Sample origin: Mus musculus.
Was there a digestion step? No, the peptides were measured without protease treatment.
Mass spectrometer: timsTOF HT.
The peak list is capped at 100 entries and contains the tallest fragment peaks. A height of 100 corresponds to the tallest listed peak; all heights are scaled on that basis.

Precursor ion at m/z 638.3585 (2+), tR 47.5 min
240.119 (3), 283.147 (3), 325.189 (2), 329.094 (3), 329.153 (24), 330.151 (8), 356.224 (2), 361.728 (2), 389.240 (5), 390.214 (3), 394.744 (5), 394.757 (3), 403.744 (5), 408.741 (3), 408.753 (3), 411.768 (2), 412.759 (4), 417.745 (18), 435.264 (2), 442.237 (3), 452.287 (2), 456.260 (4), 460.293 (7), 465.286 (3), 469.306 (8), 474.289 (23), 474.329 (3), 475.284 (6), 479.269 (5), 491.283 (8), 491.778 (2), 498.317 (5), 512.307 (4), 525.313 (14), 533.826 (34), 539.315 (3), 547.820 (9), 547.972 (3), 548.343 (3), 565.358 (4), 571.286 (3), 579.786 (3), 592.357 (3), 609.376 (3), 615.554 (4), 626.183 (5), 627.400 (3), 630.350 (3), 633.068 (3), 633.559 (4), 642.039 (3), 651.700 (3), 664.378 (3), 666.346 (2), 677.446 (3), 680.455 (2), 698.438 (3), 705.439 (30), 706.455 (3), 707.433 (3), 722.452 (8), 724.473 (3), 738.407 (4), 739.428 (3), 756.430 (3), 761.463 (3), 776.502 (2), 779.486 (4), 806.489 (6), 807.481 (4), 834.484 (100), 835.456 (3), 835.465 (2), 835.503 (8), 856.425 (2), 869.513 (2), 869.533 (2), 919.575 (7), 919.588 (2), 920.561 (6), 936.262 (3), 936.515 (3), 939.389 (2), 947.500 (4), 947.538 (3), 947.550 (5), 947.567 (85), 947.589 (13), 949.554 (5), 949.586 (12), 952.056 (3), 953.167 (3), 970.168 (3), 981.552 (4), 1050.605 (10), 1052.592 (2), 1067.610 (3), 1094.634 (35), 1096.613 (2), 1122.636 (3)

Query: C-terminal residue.
Tyrosine (Y)

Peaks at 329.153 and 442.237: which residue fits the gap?
Peak-to-peak difference 113.084; matches leucine or isoleucine (L/I), residue mass 113.084.

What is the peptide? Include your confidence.
GPAPRILELFY - 99%

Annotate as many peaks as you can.
- b8, 834.484
- b9, 947.567
- b10, 1094.634
- b7, 705.439
- y2, 329.153
- b9^2+, 474.289
- b8^2+, 417.745
- y8, 1050.605
- b10^2+, 547.820
- PRILEL internal, 722.452
- a9, 919.575
- a8, 806.489
- b5, 479.269
- b9-18^2+, 465.286
- y3, 442.237
- y7-17, 936.515
- b10-17^2+, 539.315
- b8-18^2+, 408.741
- a7, 677.446
- PRILE internal, 609.376
- b6, 592.357
- y5-18, 666.346

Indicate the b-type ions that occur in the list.
b5, b6, b7, b8, b9 and b10.